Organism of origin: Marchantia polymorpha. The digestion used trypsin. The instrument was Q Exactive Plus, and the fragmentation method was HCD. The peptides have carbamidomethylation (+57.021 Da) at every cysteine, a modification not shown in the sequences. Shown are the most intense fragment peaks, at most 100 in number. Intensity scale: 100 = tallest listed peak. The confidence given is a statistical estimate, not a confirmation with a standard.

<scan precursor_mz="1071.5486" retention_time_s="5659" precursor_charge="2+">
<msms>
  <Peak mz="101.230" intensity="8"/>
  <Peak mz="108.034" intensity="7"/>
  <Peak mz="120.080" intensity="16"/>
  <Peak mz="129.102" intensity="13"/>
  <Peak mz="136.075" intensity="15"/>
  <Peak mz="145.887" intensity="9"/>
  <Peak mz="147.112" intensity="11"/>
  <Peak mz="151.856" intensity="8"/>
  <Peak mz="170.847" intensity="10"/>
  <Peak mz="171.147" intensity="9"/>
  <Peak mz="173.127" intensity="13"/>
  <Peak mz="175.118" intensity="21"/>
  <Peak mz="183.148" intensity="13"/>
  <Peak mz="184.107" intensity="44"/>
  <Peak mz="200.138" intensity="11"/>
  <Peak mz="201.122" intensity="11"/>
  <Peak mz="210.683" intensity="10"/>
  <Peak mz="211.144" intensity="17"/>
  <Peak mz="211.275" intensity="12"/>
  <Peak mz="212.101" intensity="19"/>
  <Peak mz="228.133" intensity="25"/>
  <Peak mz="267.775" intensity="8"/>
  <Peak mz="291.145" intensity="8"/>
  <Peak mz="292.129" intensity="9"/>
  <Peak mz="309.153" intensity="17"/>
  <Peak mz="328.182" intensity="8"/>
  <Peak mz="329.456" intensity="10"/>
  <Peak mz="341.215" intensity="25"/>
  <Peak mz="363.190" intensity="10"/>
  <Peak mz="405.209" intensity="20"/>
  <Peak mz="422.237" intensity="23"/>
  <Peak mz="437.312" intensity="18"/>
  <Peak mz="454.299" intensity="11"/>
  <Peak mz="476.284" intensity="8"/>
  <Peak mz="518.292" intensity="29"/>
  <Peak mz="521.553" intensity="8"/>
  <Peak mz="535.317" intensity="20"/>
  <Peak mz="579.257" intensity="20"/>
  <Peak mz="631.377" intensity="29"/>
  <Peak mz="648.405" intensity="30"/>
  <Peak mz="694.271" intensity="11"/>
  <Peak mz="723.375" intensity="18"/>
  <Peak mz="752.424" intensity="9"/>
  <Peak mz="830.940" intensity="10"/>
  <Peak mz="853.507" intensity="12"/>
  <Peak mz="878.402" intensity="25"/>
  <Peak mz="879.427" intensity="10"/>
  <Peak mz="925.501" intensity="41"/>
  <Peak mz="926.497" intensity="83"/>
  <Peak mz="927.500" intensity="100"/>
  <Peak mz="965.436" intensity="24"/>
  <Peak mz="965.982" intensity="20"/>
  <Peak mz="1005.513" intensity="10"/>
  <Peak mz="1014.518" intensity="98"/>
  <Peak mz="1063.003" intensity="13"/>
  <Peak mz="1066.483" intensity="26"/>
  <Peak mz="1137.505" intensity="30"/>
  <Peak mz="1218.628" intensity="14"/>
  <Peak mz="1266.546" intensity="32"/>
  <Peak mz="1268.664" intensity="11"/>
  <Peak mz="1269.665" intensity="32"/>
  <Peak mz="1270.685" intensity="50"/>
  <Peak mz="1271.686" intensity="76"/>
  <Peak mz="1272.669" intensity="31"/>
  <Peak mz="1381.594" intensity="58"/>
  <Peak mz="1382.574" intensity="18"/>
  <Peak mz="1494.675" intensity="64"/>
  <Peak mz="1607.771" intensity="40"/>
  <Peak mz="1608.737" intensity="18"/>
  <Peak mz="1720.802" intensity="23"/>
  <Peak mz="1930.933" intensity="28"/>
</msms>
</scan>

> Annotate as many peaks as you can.
147.112 is y1; 363.190 is y3; 579.257 is y5; 878.402 is y8; 965.436 is y9; 1066.483 is y10; 1137.505 is y11; 1266.546 is y12; 1381.594 is y13; 1494.675 is y14; 1607.771 is y15; 965.982 is y18++; 1014.518 is y19++; 212.101 is b2; 309.153 is b3; 422.237 is b4; 535.317 is b5; 648.405 is b6; 129.102 is y1-H2O; 1005.513 is y19-H2O++; 291.145 is b3-H2O; 292.129 is b3-NH3; 405.209 is b4-NH3; 518.292 is b5-NH3; 631.377 is b6-NH3; 184.107 is a2; 183.148 is int PI-CO; 211.144 is int PI; 437.312 is int PILL

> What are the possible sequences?
1) NPPILLLDEATSALDSESEK, 0.99

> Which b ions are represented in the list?
b2, b3, b4, b5 and b6.

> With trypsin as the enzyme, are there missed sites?
It has none.